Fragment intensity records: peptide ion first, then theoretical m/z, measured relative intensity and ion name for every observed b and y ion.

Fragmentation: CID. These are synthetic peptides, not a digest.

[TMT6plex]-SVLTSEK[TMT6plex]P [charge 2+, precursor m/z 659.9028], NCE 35
317.20 : 55.6 b1
416.27 : 66.7 b2
473.33 : 100.0 y2
501.81 : 13.9 y7++
529.35 : 61.1 b3
630.40 : 50.0 b4
689.40 : 30.6 y4
717.43 : 13.9 b5
790.45 : 55.6 y5
846.48 : 58.3 b6
903.53 : 36.1 y6
1002.60 : 11.1 y7

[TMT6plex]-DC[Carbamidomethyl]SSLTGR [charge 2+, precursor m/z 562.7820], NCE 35
175.12 : 22.2 y1
223.64 : 2.8 y4++
232.14 : 6.9 y2
310.67 : 1.4 y6++
333.19 : 6.9 y3
345.20 : 65.3 b1
390.69 : 18.1 y7++
446.27 : 16.7 y4
505.23 : 33.3 b2
533.30 : 34.7 y5
592.26 : 16.7 b3
620.34 : 31.9 y6
679.29 : 52.8 b4
780.37 : 100.0 y7
792.38 : 77.8 b5
893.42 : 55.6 b6
950.45 : 56.9 b7

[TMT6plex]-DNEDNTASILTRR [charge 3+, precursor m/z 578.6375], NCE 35
175.12 : 6.0 y1
216.64 : 2.0 y3++
273.18 : 3.0 y4++
331.22 : 1.0 y2
345.20 : 8.0 b1
373.24 : 4.0 y6++
432.27 : 5.0 y3
459.24 : 20.0 b2
516.30 : 100.0 y9++
545.35 : 10.0 y4
588.28 : 12.0 b3
638.34 : 2.0 y11++
658.44 : 3.0 y5
695.36 : 27.0 y12++
703.31 : 56.0 b4
745.47 : 7.0 y6
780.40 : 43.0 b12++
816.51 : 2.0 y7
817.35 : 14.0 b5
918.40 : 5.0 b6
989.44 : 3.0 b7
1076.47 : 4.0 b8
1189.55 : 1.0 b9

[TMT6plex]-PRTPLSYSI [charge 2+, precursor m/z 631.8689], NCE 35
219.13 : 10.0 y2
382.20 : 2.0 y3
397.76 : 11.0 b5++
441.27 : 26.0 b6++
469.23 : 1.0 y4
483.32 : 5.0 b2
522.81 : 70.0 b7++
566.32 : 100.0 b8++
582.31 : 10.0 y5
584.37 : 6.0 b3
679.37 : 8.0 y6
780.41 : 3.0 y7
794.51 : 17.0 b5
881.54 : 27.0 b6
936.51 : 1.0 y8
1044.60 : 29.0 b7
1131.64 : 6.0 b8

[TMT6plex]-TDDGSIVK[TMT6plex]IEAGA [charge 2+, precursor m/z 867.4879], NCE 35
331.22 : 5.2 b1
446.24 : 22.9 b2
460.24 : 2.1 y5
561.27 : 83.3 b3
587.36 : 8.3 y10++
618.29 : 7.3 b4
637.87 : 45.8 b8++
644.87 : 7.3 y11++
694.41 : 35.4 b9++
702.38 : 8.3 y12++
705.33 : 9.4 b5
758.93 : 100.0 b10++
794.45 : 70.8 b11++
817.50 : 72.9 y6
818.41 : 44.8 b6
822.96 : 53.1 b12++
916.57 : 10.4 y7
917.48 : 14.6 b7
1029.65 : 5.2 y8
1116.68 : 5.2 y9
1173.70 : 78.1 y10
1274.74 : 3.1 b8
1288.73 : 20.8 y11
1403.76 : 2.1 y12

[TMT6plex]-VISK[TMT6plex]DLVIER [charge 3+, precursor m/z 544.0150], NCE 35
175.12 : 18.0 y1
258.66 : 1.0 y4++
304.16 : 2.0 y2
329.24 : 11.0 b1
372.72 : 3.0 y6++
417.25 : 3.0 y3
442.32 : 6.0 b2
443.81 : 6.0 b4++
501.32 : 80.0 b5++
516.31 : 9.0 y4
529.35 : 10.0 b3
551.35 : 2.0 y7++
557.87 : 22.0 b6++
594.86 : 8.0 y8++
607.40 : 77.0 b7++
629.40 : 42.0 y5
651.40 : 34.0 y9++
663.94 : 43.0 b8++
728.46 : 100.0 b9++
744.43 : 4.0 y6
1301.80 : 1.0 y9

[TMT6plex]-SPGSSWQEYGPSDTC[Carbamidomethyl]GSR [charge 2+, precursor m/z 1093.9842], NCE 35
317.20 : 7.0 b1
319.17 : 1.0 y3
471.28 : 3.0 b3
479.20 : 3.0 y4
558.31 : 5.0 b4
580.25 : 69.0 y5
614.75 : 2.0 y11++
645.34 : 9.0 b5
695.28 : 5.0 y6
771.82 : 8.0 y13++
782.31 : 1.0 y7
831.42 : 10.0 b6
858.85 : 1.0 y15++
879.36 : 22.0 y8
936.38 : 100.0 y9
959.48 : 23.0 b7
1099.45 : 19.0 y10
1228.49 : 20.0 y11
1251.58 : 30.0 b9
1308.61 : 16.0 b10
1356.55 : 9.0 y12
1492.69 : 3.0 b12
1542.63 : 9.0 y13
1607.72 : 42.0 b13
1629.66 : 6.0 y14
1708.77 : 1.0 b14
1716.69 : 3.0 y15
1773.71 : 4.0 y16
1868.80 : 1.0 b15
1870.77 : 39.0 y17

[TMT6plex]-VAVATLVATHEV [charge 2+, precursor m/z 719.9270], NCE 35
328.17 : 8.0 y6++
329.24 : 17.0 b1
384.19 : 21.0 y3
384.72 : 14.0 y7++
400.28 : 23.0 b2
435.24 : 2.0 y8++
470.76 : 13.0 y9++
485.24 : 14.0 y4
499.34 : 46.0 b3
520.29 : 12.0 y10++
556.27 : 58.0 y5
570.38 : 19.0 b4
596.87 : 15.0 b10++
655.34 : 15.0 y6
671.43 : 100.0 b5
768.43 : 18.0 y7
784.51 : 13.0 b6
869.47 : 6.0 y8
883.58 : 23.0 b7
940.51 : 11.0 y9
954.62 : 16.0 b8
1039.58 : 9.0 y10
1055.67 : 12.0 b9
1110.62 : 8.0 y11

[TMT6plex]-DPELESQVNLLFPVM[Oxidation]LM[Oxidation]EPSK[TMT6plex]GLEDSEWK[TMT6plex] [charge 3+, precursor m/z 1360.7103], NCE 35
562.36 : 4.2 y2
571.29 : 12.5 b3
684.38 : 8.3 b4
778.43 : 33.3 y4
813.42 : 16.7 b5
867.48 : 29.2 y11++
893.46 : 4.2 y5
900.45 : 4.2 b6
932.00 : 4.2 y12++
1022.50 : 4.2 y6
1028.51 : 12.5 b7
1062.06 : 8.3 y14++
1127.58 : 20.8 b8
1135.58 : 12.5 y7
1192.60 : 16.7 y8
1233.64 : 100.0 y17++
1241.62 : 12.5 b9
1307.17 : 45.8 y18++
1420.25 : 12.5 y20++
1444.76 : 12.5 b21++
1467.79 : 54.2 b11
1477.28 : 20.8 y21++
1526.81 : 8.3 y22++
1529.82 : 8.3 b23++
1590.84 : 4.2 y23++
1594.34 : 12.5 b24++
1614.86 : 70.8 b12
1634.36 : 4.2 y24++
1651.85 : 37.5 b25++
1733.95 : 20.8 y11
1759.89 : 12.5 b27++
1810.98 : 4.2 b14
1852.93 : 4.2 b28++
1868.47 : 25.0 y28++

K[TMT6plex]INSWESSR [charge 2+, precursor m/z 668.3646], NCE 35
239.62 : 2.0 y4++
262.15 : 8.0 y2
332.66 : 2.0 y5++
336.72 : 2.0 b4++
349.18 : 59.0 y3
376.17 : 8.0 y6++
429.76 : 4.0 b5++
433.19 : 2.0 y7++
471.35 : 29.0 b2
478.23 : 11.0 y4
489.74 : 7.0 y8++
494.28 : 5.0 b6++
537.79 : 6.0 b7++
581.31 : 3.0 b8++
585.39 : 39.0 b3
672.42 : 10.0 b4
751.34 : 15.0 y6
858.50 : 39.0 b5
865.38 : 21.0 y7
978.46 : 10.0 y8
987.55 : 100.0 b6
1074.58 : 16.0 b7
1161.61 : 33.0 b8

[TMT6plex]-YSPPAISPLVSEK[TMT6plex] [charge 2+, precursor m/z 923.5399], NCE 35
376.28 : 20.0 y1
393.23 : 35.0 b1
451.28 : 2.0 y6++
480.27 : 69.0 b2
505.32 : 8.0 y2
577.32 : 3.0 b3
592.35 : 39.0 y3
635.38 : 4.0 y10++
683.91 : 96.0 y11++
691.42 : 12.0 y4
727.43 : 8.0 y12++
745.41 : 24.0 b5
804.50 : 4.0 y5
858.49 : 42.0 b6
901.56 : 58.0 y6
945.52 : 23.0 b7
988.59 : 68.0 y7
1101.67 : 17.0 y8
1155.66 : 8.0 b9
1172.71 : 10.0 y9
1254.73 : 17.0 b10
1269.76 : 26.0 y10
1341.76 : 5.0 b11
1366.81 : 100.0 y11
1453.85 : 39.0 y12
1470.80 : 11.0 b12